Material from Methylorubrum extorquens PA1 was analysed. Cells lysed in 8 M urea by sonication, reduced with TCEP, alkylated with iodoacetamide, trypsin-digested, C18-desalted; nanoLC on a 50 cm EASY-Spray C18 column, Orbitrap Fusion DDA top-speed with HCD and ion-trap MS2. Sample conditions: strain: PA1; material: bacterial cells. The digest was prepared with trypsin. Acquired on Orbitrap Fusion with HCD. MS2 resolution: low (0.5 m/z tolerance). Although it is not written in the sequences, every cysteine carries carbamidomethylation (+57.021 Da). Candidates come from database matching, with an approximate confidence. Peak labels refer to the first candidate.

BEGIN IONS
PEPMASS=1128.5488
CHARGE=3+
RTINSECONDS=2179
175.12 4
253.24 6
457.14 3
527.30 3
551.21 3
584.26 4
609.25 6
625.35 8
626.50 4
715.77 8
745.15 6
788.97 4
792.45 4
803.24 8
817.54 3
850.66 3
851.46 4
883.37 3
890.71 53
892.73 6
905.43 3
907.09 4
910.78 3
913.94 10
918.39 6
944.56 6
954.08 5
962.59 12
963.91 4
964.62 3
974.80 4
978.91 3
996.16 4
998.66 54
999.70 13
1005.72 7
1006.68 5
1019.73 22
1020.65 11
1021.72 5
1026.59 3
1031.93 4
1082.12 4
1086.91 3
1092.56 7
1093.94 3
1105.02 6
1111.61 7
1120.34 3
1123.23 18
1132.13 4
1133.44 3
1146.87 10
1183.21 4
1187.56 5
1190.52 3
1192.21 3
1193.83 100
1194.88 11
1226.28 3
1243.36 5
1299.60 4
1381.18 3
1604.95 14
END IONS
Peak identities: 175.12 -> y1; 625.35 -> y7; 1092.56 -> y12; 1604.95 -> y17; 803.24 -> y17²⁺; 1031.93 -> y21²⁺; 1193.83 -> y25²⁺; 962.59 -> y30³⁺; 998.66 -> b9; 996.16 -> b19²⁺; 1082.12 -> b21²⁺; 1146.87 -> b22²⁺; 890.71 -> b17²⁺ or y28³⁺; 626.50 -> y7 M+1; 999.70 -> b9 M+1
Assignment: SRQQSQPADPGAVDKVDPNTAEPNAGQPGAAPGR (high)
Modified residues: none
Elemental formula: C139H223N47O52
Monoisotopic mass: 3382.6250 Da
Error: -0.1 ppm
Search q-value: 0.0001
Protein match: Endolytic murein transglycosylase (mltG, A0A1P8QKY2)
Residues: 374-407
Species: Methylorubrum extorquens
Residues the ladder does not order: S1-Q4, S5-D9, P10-V13, D14-D17, P18-N19, T20-A21, P23-Q27, P28-G33